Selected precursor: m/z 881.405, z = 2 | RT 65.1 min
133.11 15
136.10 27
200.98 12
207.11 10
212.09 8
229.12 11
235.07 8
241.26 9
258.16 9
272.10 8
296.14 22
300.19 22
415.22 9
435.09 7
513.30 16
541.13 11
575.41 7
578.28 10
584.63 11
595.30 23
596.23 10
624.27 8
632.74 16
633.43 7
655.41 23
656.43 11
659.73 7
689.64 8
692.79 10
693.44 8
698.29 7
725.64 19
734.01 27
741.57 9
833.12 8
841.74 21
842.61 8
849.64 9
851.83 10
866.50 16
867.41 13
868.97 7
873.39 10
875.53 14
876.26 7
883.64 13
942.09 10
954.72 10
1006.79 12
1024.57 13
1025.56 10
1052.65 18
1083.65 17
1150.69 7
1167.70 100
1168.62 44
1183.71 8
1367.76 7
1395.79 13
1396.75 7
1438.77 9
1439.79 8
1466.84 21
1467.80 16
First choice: TRPSVNPNWDPMAYN, firm
Mods: none
Formula: C77H112N22O24S
Calculated monoisotopic mass: 1760.7941 Da
Explained intensity: 55%
Bond coverage: 8 of 14
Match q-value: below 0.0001
Protein match: Myosin H (TGME49_243250, A0A125YQD4)
Location: 1499-1513
Taxon: Toxoplasma gondii
Residues whose order the peaks leave open: T1-R2, P3-N6, P7-N8, P11-M12
Fragment annotation: y1 (133.11) | Imm-Y (136.10) | b2-NH3 (241.26) | b2 (258.16) | y2 (296.14) | a5 (513.30) | b10-H2O++ (575.41) | y5-NH3 (578.28) | y5 (595.30) | y5 isotope (596.23) | b6 (655.41) | b6 isotope (656.43) | b12++ (698.29) | b13++ (734.01) | b8 (866.50) | a9 (1024.57) | b9 (1052.65) | b10-NH3 (1150.69) | b10 (1167.70) | b10 isotope (1168.62) | a12 (1367.76) | b12 (1395.79) | b12 isotope (1396.75) | a13 (1438.77) | b13 (1466.84) | b13 isotope (1467.80)

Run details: This one is from Toxoplasma gondii. Protein cleavage by trypsin. The experiment used Orbitrap Eclipse as its mass spectrometer. Fragments were measured at unit resolution, so match them within 0.5 m/z.